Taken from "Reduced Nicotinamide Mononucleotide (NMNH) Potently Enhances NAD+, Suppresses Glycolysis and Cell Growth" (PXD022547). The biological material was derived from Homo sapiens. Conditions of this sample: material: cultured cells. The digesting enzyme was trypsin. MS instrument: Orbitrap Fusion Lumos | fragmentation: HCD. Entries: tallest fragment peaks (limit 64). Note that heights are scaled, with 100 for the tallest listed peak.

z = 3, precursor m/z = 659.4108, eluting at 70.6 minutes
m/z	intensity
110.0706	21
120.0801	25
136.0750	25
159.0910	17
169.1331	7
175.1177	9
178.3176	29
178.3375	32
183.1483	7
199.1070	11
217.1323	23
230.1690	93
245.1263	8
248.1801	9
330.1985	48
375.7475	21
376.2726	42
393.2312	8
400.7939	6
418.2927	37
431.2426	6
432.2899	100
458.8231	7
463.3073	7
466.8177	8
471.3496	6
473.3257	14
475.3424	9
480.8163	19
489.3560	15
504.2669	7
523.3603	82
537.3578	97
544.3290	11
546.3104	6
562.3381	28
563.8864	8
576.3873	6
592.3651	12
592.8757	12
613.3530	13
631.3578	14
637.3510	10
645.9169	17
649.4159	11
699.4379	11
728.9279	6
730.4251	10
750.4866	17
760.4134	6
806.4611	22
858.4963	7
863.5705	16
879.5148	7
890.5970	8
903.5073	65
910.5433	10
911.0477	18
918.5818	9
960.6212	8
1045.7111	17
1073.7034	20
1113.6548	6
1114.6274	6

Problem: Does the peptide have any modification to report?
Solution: Yes, it has a TMT 6/10/11-plex tag on the N-terminus, a TMT 6/10/11-plex tag on K2 and a TMT 6/10/11-plex tag on K11.

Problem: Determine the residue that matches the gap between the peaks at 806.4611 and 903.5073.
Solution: Between the peaks lies a gap of 97.0462, matching proline (P), for which the residue mass is 97.0528.

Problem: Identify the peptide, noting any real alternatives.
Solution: [TMT6plex]-YK[TMT6plex]LPIPFPEGK[TMT6plex] (99%)

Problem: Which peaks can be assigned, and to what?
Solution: imm F = 120.08; imm Y = 136.08; PF-CO internal = 217.13; intact tag = 230.17; PF internal = 245.13; y4++ = 330.20; b2++ = 375.75; y1 = 376.27; b1 = 393.23; b3++ = 432.29; K[TMT6plex]L internal = 471.35; b4++ = 480.82; b5++ = 537.36; y3-H2O = 544.33; y3 = 562.34; b8-NH3++ = 699.44; b2 = 750.49; y5 = 806.46; b3 = 863.57; y6 = 903.51; b4 = 960.62; a5 = 1045.71; b5 = 1073.70; y8 = 1113.65

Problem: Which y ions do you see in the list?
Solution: y1, y3, y4, y5, y6 and y8.